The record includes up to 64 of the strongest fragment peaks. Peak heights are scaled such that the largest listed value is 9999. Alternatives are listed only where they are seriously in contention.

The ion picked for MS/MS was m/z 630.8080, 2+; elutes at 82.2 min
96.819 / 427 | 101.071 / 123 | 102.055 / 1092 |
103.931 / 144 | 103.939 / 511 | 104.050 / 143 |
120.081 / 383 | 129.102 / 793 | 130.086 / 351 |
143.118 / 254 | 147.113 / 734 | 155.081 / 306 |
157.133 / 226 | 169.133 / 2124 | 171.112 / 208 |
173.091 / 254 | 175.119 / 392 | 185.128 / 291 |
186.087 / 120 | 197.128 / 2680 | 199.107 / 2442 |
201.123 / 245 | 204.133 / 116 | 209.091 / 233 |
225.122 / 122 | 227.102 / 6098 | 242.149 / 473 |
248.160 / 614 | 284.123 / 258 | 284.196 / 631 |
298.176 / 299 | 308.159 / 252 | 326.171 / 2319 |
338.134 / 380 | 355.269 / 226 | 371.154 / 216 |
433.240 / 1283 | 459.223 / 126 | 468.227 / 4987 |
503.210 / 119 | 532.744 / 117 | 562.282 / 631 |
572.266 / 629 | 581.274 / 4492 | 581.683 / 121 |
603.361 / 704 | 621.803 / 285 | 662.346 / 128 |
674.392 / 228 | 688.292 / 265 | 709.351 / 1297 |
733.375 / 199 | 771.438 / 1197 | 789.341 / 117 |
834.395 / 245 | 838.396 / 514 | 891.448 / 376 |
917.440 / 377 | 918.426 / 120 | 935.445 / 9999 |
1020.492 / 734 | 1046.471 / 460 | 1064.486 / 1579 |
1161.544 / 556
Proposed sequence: VPEPEFEGQTK
How sure: 0.99
Modified residues: none
Precursor error: -1.5 ppm
Explained intensity: 83%
Bonds covered: 9 of 10
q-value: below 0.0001
Observed mass: 1259.601 Da
Order taken from the database: G8-Q9
Peaks accounted for:
96.819 / 427 = none | 101.071 / 123 = imm. Q | 102.055 / 1092 = imm. E |
103.931 / 144 = none | 103.939 / 511 = none | 104.050 / 143 = none |
120.081 / 383 = imm. F | 129.102 / 793 = y1-H2O | 130.086 / 351 = y1-NH3 |
143.118 / 254 = none | 147.113 / 734 = y1 | 155.081 / 306 = none |
157.133 / 226 = none | 169.133 / 2124 = a2 | 171.112 / 208 = none |
173.091 / 254 = none | 175.119 / 392 = none | 185.128 / 291 = none |
186.087 / 120 = internal GQ | 197.128 / 2680 = b2 | 199.107 / 2442 = internal PE-CO |
201.123 / 245 = none | 204.133 / 116 = none | 209.091 / 233 = internal PE-H2O |
225.122 / 122 = none | 227.102 / 6098 = internal PE | 242.149 / 473 = none |
248.160 / 614 = y2 | 284.123 / 258 = none | 284.196 / 631 = none |
298.176 / 299 = a3 | 308.159 / 252 = b3-H2O | 326.171 / 2319 = b3 |
338.134 / 380 = none | 355.269 / 226 = none | 371.154 / 216 = none |
433.240 / 1283 = y4 | 459.223 / 126 = y8-H2O 2+ | 468.227 / 4987 = y8 2+ |
503.210 / 119 = internal EPEF | 532.744 / 117 = y9 2+ | 562.282 / 631 = y5 |
572.266 / 629 = y10-H2O 2+ | 581.274 / 4492 = y10 2+ | 581.683 / 121 = none |
603.361 / 704 = none | 621.803 / 285 = p-H2O 2+ | 662.346 / 128 = none |
674.392 / 228 = none | 688.292 / 265 = internal PEFEGQ | 709.351 / 1297 = y6 |
733.375 / 199 = none | 771.438 / 1197 = none | 789.341 / 117 = none |
834.395 / 245 = none | 838.396 / 514 = y7 | 891.448 / 376 = none |
917.440 / 377 = y8-H2O | 918.426 / 120 = y8-NH3 | 935.445 / 9999 = y8 |
1020.492 / 734 = none | 1046.471 / 460 = y9-H2O | 1064.486 / 1579 = y9 |
1161.544 / 556 = y10

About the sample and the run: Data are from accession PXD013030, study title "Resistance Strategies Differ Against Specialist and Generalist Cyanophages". Conditions of this sample: organism: Synechococcus; treatment: cyanophage infection. The enzyme used for digestion was trypsin. Spectra from Q Exactive, fragmentation method HCD.